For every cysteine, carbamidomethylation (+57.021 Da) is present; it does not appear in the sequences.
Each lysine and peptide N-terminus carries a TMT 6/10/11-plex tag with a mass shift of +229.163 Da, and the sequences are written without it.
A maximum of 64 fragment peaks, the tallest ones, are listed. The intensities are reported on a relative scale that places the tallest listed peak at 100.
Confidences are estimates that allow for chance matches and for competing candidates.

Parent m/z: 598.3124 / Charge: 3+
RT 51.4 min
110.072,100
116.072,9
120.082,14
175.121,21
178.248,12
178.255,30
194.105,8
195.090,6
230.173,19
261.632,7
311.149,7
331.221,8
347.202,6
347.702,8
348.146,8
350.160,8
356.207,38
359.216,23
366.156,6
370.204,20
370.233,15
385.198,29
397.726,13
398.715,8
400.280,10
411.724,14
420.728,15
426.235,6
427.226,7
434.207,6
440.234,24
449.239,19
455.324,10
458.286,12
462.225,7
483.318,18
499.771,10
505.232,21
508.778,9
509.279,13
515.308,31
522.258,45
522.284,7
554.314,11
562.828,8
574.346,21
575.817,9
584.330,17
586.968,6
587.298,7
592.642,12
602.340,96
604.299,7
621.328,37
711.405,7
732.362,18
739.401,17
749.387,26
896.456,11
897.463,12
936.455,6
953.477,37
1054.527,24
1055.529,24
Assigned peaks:
Imm-H: 110.07
Imm-F: 120.08
y(1): 175.12
HG internal: 195.09
whole tag: 230.17
y(4)++: 261.63
y(2)-NH3: 311.15
a(1): 331.22
HGH[+15.9949] internal: 348.15
b(1): 359.22
b(5)++: 370.20
y(3): 385.20
b(6)-H2O++: 411.72
b(6)++: 420.73
TGFQ internal: 434.21
b(7)-H2O++: 440.23
b(7)++: 449.24
b(2): 458.29
y(4)-NH3: 505.23
b(3): 515.31
y(4): 522.26
a(4): 574.35
b(4)-H2O: 584.33
y(10)-H2O++: 587.30
precursor-NH3+++: 592.64
b(4): 602.34
y(5)-NH3: 604.30
y(5): 621.33
a(5): 711.41
y(6)-NH3: 732.36
b(5): 739.40
y(6): 749.39
y(7): 896.46
b(7): 897.46
y(8)-NH3: 936.46
y(8): 953.48
y(9): 1054.53
y(9) M+1: 1055.53
Candidate sequences:
1. EVGSHTGFQVHGH[+15.9949]R - 0.75

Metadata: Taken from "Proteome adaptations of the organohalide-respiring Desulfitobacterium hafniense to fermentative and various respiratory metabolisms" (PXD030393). The sample is from Desulfitobacterium hafniense DCB-2. Recorded for this sample: strain: DCB-2; material: cells; extract: OFF-Gel peptide fraction; fraction: 10. Digestion enzyme: trypsin. Setup: Orbitrap Fusion Lumos, HCD.